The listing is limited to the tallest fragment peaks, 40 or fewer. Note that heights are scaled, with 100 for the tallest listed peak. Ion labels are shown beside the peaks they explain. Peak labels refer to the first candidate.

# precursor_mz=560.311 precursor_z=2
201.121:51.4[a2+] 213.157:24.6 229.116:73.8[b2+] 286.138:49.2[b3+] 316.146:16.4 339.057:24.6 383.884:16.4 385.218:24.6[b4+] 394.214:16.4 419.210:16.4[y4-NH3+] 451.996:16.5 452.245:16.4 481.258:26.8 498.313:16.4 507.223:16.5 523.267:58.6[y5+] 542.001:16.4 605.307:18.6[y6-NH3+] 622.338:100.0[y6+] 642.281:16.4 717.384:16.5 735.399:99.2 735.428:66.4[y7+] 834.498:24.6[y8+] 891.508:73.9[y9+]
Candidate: DLGVLVSFGGR, probability 99%
PTMs: none; Monoisotopic mass: 1118.6084 Da; Bonds covered: 5 of 10; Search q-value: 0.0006; Measured neutral mass: 1118.607 Da; Residues whose order the peaks leave open: D1-L2, S7-R11

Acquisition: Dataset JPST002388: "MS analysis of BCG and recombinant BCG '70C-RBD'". Conditions of this sample: organism: Mycobacterium bovis BCG; medium: Sauton medium; extract: SDS-PAGE gel band, in-gel trypsin digest. Proteins were proteolysed with trypsin. Instrument of acquisition: TripleTOF 5600.